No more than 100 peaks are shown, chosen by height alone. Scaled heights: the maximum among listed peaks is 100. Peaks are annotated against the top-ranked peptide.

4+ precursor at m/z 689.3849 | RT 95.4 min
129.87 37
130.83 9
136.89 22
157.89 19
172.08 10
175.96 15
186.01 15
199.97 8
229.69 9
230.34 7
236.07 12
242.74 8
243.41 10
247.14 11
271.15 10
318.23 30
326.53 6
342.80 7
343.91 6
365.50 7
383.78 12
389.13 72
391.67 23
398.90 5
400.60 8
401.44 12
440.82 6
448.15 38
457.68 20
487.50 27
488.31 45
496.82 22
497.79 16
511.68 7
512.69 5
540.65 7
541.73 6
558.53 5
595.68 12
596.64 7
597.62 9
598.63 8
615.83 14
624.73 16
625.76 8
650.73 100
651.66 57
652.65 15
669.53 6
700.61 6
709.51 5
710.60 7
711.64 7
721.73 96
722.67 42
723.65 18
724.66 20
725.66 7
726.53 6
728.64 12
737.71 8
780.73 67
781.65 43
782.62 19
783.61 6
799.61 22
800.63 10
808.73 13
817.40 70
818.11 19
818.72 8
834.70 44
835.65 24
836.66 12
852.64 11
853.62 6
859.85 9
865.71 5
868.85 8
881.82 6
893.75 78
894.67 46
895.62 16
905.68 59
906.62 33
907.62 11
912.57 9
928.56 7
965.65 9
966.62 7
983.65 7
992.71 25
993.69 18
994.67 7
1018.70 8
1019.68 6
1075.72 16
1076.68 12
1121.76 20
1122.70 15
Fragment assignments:
y5 487.50
y6 +Y 650.73
y7 +A 721.73
y8 +L 834.70
y9 +A 905.68
y10 +I 1018.70
y11 +G 1075.72
y17++ 817.40
b4++ 199.97
b8 780.73
b9 +L 893.75
b10 +V 992.71
y17-H2O++ 808.73
a9 865.71
b11 or y23-H2O++ 1121.76
y7 isotope 722.67
b8 isotope 781.65
y8 isotope 835.65
b9 isotope 894.67
y9 isotope 906.62
b10 isotope 993.69
y10 isotope 1019.68
y11 isotope 1076.68
First choice: GVLKPGVELVEPTSGN[Deamidated]TGIALAYVAAAR
P(correct): 40%
Lower-ranked matches: GVLKPGVELVEPTSGNTGIALAYVAAAR isolated at M+1 25%; GVLKPGVELVEPTSGNTGIALAYVAAAR[Deamidated] 10%
Measured neutral mass: 2753.510 Da

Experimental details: Peptides were produced with trypsin as the protease. Acquisition details: instrument Orbitrap Fusion, fragmentation HCD. MS2 resolution: low (0.5 m/z tolerance).